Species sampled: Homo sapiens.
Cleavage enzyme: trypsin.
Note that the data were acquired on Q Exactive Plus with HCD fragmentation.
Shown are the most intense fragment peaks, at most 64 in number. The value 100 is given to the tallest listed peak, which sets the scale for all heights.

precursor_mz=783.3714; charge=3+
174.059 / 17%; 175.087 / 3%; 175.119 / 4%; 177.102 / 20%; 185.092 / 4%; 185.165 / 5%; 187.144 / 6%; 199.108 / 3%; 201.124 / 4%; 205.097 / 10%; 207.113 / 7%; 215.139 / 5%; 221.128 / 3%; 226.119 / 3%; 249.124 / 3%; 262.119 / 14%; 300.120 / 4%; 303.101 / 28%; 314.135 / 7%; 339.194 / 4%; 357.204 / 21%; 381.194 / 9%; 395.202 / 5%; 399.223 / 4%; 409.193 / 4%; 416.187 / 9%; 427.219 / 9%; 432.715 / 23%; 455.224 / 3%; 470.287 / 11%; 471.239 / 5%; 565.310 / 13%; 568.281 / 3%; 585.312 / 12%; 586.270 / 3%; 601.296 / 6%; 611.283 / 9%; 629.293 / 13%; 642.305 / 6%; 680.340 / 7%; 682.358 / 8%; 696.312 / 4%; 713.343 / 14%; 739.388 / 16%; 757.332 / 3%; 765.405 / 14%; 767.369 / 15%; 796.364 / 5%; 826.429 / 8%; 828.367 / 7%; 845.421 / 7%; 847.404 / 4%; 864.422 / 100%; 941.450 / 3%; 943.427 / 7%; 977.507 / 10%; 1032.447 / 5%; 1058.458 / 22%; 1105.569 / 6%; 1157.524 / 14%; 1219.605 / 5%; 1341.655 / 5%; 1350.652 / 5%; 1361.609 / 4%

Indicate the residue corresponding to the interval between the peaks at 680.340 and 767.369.
The interval measures 87.029 and matches serine (S), residue mass 87.032.

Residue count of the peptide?
The peptide has 20 residues.

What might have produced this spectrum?
- [Acetyl]-MELQDPK[GG]MNGALPSDAVGYR (prob. 0.99)

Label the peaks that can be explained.
174.059: b1
175.119: y1
185.092: int PS
300.120: int PSD
303.101: b2
395.202: y3
416.187: b3
432.715: y8²⁺
455.224: int DPK[GG]
471.239: int PK[GG]M
565.310: y5
586.270: int DPK[GG]M
601.296: y12-H2O²⁺
642.305: int PK[GG]MNG
680.340: y6
713.343: int PK[GG]MNGA
767.369: y7
845.421: y15²⁺
847.404: y8-NH3
864.422: y8
977.507: y9
1105.569: y11
1219.605: y12
1350.652: y13

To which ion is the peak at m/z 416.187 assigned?
It is b3 at m/z 416.187: the first 3 residues (MEL), charge 1+.

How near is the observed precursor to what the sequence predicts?
Theory gives m/z 783.3718; the error is then -0.6 ppm.

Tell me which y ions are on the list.
y1, y3, y5, y6, y7, y8, y9, y11, y12, y13 and y15.

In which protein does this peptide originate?
Sodium-coupled neutral amino acid transporter 5 (SLC38A5, Q8WUX1), residues 1 to 20.